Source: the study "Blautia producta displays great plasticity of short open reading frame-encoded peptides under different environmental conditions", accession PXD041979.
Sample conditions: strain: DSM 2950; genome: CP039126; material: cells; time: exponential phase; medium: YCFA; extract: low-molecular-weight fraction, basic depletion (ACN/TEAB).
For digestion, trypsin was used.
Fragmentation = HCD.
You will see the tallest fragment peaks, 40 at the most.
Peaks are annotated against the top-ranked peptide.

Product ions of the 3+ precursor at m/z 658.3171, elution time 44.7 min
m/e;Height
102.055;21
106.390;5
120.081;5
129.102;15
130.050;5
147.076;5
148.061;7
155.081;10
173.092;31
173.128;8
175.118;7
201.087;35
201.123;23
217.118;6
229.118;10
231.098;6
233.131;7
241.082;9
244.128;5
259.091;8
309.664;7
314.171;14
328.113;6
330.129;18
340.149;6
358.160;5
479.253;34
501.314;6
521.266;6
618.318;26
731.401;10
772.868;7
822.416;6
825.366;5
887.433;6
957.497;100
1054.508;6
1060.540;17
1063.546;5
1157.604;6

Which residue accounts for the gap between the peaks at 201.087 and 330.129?
With a residue mass of 129.043, glutamate (E) matches the gap of 129.042.

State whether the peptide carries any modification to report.
No reportable modification.

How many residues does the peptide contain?
Residues: 17.

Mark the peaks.
- imm E, 102.055
- a2, 173.092
- internal-SI-CO, 173.128
- y1, 175.118
- b2, 201.087
- internal-SI, 201.123
- internal-EV, 229.118
- internal-ET, 231.098
- internal-EE-H2O, 241.082
- internal-EE, 259.091
- b3, 330.129
- internal-EEV-H2O, 340.149
- internal-EEV, 358.160
- y8 2+, 479.253
- y4, 501.314
- y6, 731.401
- y13 2+, 772.868
- y14 2+, 822.416
- y8, 957.497
- y10, 1157.604

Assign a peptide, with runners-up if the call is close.
  AEEVEEESIPETEPTKR, 99%